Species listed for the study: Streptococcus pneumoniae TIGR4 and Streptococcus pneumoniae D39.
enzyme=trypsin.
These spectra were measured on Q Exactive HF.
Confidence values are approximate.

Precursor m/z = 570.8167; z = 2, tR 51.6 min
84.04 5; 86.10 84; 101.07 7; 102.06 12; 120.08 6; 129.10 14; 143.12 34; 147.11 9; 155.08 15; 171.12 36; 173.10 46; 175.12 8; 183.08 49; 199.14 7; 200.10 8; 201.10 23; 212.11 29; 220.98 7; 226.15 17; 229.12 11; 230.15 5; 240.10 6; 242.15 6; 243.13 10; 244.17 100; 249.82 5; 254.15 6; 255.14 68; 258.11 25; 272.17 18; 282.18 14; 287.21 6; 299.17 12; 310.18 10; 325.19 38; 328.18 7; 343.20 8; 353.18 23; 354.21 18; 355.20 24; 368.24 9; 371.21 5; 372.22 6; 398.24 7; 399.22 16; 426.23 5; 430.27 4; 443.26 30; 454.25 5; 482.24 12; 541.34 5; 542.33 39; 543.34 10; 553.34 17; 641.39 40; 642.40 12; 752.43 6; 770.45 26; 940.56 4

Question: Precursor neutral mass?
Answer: Take the m/z, subtract 1.00728, multiply what remains by 2, and you get 1139.619 Da.

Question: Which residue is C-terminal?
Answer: That is lysine (K).

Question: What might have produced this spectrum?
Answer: EAGLEVVAQPK
Match confidence: secure, 99%

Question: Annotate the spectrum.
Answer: 84.04 immonium E-H2O, 86.10 immonium L/I, 101.07 immonium Q, 102.06 a(1), 129.10 y(1)-H2O, 147.11 y(1), 199.14 VV internal, 200.10 AQ internal, 226.15 y(2)-H2O, 229.12 EV internal, 240.10 b(3)-H2O, 242.15 AGL internal, 243.13 LE internal, 244.17 y(2), 258.11 b(3), 299.17 VAQ internal, 353.18 b(4)-H2O, 355.20 y(3)-NH3, 372.22 y(3), 398.24 VVAQ internal, 399.22 GLEV internal, 426.23 y(4)-NH3, 443.26 y(4), 542.33 y(5), 641.39 y(6), 752.43 y(7)-H2O

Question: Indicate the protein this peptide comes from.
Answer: Trigger factor (tig, Q04M73, Streptococcus pneumoniae), residues 82 to 92.